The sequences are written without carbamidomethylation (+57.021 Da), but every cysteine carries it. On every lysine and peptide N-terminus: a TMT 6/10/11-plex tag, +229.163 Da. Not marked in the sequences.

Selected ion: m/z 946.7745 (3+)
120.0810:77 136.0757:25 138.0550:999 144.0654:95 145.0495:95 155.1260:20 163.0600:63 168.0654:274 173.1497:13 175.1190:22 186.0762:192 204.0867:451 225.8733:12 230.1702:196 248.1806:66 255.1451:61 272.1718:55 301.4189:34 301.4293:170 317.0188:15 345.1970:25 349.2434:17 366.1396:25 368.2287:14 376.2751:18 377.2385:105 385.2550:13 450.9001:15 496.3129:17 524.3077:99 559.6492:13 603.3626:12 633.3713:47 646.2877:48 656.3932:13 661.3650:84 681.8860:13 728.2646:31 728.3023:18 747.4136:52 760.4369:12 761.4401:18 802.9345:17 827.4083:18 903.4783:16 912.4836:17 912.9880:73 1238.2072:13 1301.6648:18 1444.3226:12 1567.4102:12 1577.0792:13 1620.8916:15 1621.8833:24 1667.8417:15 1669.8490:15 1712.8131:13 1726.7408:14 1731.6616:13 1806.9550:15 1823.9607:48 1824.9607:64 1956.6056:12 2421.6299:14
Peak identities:
175.1190	y1
272.1718	y2
385.2550	y3
603.3626	y5
747.4136	y7
377.2385	b1
524.3077	b2
661.3650	b3
760.4369	b4
255.1451	y2-NH3
368.2287	y3-NH3
349.2434	a1
496.3129	a2
633.3713	a3
138.0550	ox HexNAc fragment
144.0654	ox HexNAc fragment
168.0654	ox HexNAc-2H2O
186.0762	ox HexNAc-H2O
204.0867	ox HexNAc
366.1396	ox HexHexNAc
912.4836	Y1(2+)
1620.8916	Y0
1823.9607	Y1
120.0810	Imm-F
230.1702	intact tag
761.4401	b4+i
912.9880	Y1(2+)+i
1621.8833	Y0+i
1824.9607	Y1+i
Assignment: FFHVN[Glycan:HexNAc2Hex5]GSAFLPR at M+1 (strong)
Share of listed intensity explained: 77% | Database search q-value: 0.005

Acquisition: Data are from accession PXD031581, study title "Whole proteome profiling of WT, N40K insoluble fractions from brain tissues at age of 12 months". Species sampled: Mus musculus. Sample conditions: run type: fraction series; material: hippocampus; time: 12 months of age; extract: RIPA-insoluble fraction (8 M urea, 2% SDS); tmt mix: wild type and N40K transgenic; fraction: 30. The proteins were cleaved with trypsin. Spectra were acquired by HCD fragmentation; the instrument was Q Exactive HF.